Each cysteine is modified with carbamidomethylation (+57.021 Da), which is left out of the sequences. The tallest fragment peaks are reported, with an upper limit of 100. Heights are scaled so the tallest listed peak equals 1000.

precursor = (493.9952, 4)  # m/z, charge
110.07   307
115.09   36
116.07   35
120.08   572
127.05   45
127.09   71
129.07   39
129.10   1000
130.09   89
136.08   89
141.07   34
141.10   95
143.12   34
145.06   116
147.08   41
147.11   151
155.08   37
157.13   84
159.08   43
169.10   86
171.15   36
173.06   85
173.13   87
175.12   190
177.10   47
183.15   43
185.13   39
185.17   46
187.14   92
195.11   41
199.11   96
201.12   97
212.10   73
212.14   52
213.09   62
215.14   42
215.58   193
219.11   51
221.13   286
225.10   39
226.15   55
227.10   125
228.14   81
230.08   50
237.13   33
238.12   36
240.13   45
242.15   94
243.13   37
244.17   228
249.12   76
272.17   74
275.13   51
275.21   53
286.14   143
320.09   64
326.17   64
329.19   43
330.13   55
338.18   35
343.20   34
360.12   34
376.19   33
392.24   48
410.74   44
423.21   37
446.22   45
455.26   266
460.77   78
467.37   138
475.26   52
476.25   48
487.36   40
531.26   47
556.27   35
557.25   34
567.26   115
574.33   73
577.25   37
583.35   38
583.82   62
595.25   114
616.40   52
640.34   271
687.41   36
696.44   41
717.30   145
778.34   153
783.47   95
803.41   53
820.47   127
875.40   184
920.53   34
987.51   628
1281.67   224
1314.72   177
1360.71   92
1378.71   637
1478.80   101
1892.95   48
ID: DGM[Oxidation]KFPDM[Oxidation]VHSLKPNPK
ID confidence: 99%
Elemental formula: C86H137N23O26S2
Monoisotopic mass: 1971.9547 Da
Explained intensity: 46%
Backbone bonds with an ion: 12 of 16
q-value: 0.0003
Observed mass: 1971.952 Da
Fragment ions: 110.07 H immonium | 120.08 F immonium | 129.10 y(1)-H2O | 130.09 y(1)-NH3 | 145.06 a(2) | 147.11 y(1) | 173.06 b(2) | 226.15 y(2)-H2O | 228.14 y(4)^2+ | 244.17 y(2) | 320.09 b(3) | 338.18 int(HSL) | 360.12 int(PDM[Oxidation]) | 392.24 y(7)^2+ | 455.26 y(4) | 460.77 y(8)^2+ | 531.26 b(5)-CH4SO | 567.26 a(5) | 583.35 y(5) | 583.82 y(10)^2+ | 595.25 b(5) | 696.44 y(6) | 783.47 y(7) | 920.53 y(8) | 1281.67 y(11) | 1314.72 y(12)-CH4SO | 1360.71 y(12)-H2O | 1378.71 y(12)

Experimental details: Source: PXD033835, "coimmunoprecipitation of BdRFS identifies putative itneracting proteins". Derived from Brachypodium distachyon. Recorded for this sample: material: leaf; health: healthy; extract: co-immunoprecipitation eluate, in-gel trypsin digest. The peptides come from proteins digested with trypsin. Measurements were performed with Q Exactive HF as the instrument. Fragment m/z values are singly charged equivalents where a charge could be assigned, and as recorded otherwise.